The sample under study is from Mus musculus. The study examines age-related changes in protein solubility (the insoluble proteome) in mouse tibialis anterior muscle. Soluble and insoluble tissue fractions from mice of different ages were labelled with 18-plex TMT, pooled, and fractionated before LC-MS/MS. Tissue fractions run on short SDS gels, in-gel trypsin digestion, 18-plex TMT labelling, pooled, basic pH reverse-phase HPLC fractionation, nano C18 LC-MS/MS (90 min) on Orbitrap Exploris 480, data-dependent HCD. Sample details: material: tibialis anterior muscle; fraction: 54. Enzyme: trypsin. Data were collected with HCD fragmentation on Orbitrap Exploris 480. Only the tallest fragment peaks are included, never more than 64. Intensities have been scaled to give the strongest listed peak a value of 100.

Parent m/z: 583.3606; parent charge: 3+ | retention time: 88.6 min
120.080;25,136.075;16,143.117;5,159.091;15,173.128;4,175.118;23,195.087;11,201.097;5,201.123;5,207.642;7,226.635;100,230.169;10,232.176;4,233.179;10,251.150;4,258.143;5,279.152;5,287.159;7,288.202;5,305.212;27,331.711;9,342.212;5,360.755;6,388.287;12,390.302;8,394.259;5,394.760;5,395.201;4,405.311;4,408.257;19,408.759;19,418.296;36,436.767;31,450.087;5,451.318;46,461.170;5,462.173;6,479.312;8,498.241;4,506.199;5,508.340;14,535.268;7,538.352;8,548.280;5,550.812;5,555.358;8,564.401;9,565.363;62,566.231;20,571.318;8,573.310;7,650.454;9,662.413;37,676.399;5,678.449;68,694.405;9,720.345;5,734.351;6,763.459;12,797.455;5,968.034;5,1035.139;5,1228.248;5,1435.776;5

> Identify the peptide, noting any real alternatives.
[TMTpro]-LFLHGITPGGK[TMTpro] [very strong, 99%]

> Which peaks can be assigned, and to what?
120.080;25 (F immonium),136.075;16 (unknown),143.117;5 (unknown),159.091;15 (unknown),173.128;4 (unknown),175.118;23 (unknown),195.087;11 (internal HG),201.097;5 (unknown),201.123;5 (unknown),207.642;7 (unknown),226.635;100 (unknown),230.169;10 (unknown),232.176;4 (unknown),233.179;10 (unknown),251.150;4 (internal LH),258.143;5 (unknown),279.152;5 (unknown),287.159;7 (unknown),288.202;5 (unknown),305.212;27 (cleaved tag),331.711;9 (y4++),342.212;5 (unknown),360.755;6 (unknown),388.287;12 (unknown),390.302;8 (a1+),394.259;5 (unknown),394.760;5 (unknown),395.201;4 (unknown),405.311;4 (unknown),408.257;19 (b4++),408.759;19 (b4++ iso1),418.296;36 (b1+),436.767;31 (b5++),450.087;5 (unknown),451.318;46 (y1+),461.170;5 (unknown),462.173;6 (unknown),479.312;8 (unknown),498.241;4 (unknown),506.199;5 (unknown),508.340;14 (y2+),535.268;7 (unknown),538.352;8 (unknown),548.280;5 (unknown),550.812;5 (unknown),555.358;8 (unknown),564.401;9 (unknown),565.363;62 (b2+),566.231;20 (unknown),571.318;8 (unknown),573.310;7 (unknown),650.454;9 (a3+),662.413;37 (y4+),676.399;5 (unknown),678.449;68 (b3+),694.405;9 (unknown),720.345;5 (unknown),734.351;6 (unknown),763.459;12 (y5+),797.455;5 (unknown),968.034;5 (unknown),1035.139;5 (unknown),1228.248;5 (unknown),1435.776;5 (unknown)